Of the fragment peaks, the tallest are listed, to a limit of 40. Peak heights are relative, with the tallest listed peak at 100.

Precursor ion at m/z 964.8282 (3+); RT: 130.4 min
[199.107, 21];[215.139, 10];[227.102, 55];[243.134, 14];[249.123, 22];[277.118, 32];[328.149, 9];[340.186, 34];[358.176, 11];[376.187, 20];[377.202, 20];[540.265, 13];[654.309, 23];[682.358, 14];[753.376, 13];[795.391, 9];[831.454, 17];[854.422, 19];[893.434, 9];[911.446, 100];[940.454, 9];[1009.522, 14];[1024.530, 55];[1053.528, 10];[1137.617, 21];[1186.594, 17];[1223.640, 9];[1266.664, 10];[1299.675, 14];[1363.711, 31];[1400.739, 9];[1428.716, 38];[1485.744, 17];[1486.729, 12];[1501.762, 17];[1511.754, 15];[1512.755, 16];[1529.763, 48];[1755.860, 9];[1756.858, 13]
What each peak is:
199.107: int. TP
215.139: int. EL-CO
227.102: int. PE
243.134: int. EL
249.123: a2
277.118: b2
328.149: int. ETP
340.186: int. PEI
358.176: b3-H2O
376.187: b3
377.202: y3
540.265: y4
654.309: y5
682.358: y12^2
753.376: y6
831.454: b6
854.422: y7
893.434: y8-H2O
911.446: y8
1024.530: y9
1137.617: y10
1186.594: b9
1266.664: y11
1299.675: b10
1363.711: y12
1428.716: b11
1501.762: a12
1511.754: b12-H2O
1512.755: b12-H2O isotope
1529.763: b12
1755.860: b14
1756.858: b14 isotope
Top candidate: EFVLWRPEELETPEIIGTVNYTEK
Estimated probability: 99%
Chemical formula: C133H202N30O42; Precursor error: +1.2 ppm; Intensity explained: 90%; Bond coverage: 16 of 23; From protein: Uncharacterized protein (B9G79_08075, A0A1Z3N7Y7); Position in protein: 467-490; Organism: Bdellovibrio bacteriovorus; Neutral mass: 2891.463 Da

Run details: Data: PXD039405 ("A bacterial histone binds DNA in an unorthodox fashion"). Experimental condition: organism: Bdellovibrio bacteriovorus; material: cells; extract: whole cell extract; method: Q Exactive, HCD, 120 min gradient. Digested with trypsin. The fragments were produced by HCD.